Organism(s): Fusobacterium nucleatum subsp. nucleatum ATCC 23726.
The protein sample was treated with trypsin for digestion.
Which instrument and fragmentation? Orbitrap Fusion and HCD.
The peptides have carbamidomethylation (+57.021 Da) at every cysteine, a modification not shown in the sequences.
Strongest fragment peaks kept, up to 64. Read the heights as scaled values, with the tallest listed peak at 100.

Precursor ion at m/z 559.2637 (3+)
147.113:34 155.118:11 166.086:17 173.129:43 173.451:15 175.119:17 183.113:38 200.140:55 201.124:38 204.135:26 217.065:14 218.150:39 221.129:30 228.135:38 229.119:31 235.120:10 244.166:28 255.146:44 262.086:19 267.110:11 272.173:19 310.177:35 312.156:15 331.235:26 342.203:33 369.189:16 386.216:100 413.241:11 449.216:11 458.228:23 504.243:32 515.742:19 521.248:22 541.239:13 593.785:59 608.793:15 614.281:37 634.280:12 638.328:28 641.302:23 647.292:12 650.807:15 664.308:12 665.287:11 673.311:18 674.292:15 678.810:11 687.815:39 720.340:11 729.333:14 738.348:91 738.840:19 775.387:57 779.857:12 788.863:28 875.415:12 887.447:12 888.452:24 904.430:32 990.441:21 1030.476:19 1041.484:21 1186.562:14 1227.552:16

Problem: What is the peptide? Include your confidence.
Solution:
1. VTTFGEHEHGRDYK - confident

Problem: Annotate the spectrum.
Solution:
m/z 147.113: y1
m/z 173.129: a2
m/z 183.113: b2-H2O
m/z 201.124: b2
m/z 310.177: y2
m/z 521.248: y8++
m/z 614.281: y10++
m/z 638.328: y5
m/z 678.810: y11-H2O++
m/z 687.815: y11++
m/z 729.333: y12-H2O++
m/z 775.387: y6
m/z 779.857: y13-H2O++
m/z 788.863: y13++
m/z 904.430: y7
m/z 1041.484: y8
m/z 1227.552: y10
Probable co-eluting peptide: GAVM[Oxidation]NPVDHPHGGGEGK, charge 3, m/z 558.93; its peaks: y2 204.135, b3 228.135, y6 504.243, y7 641.302, y9 875.415, y10 990.441, y12 1186.562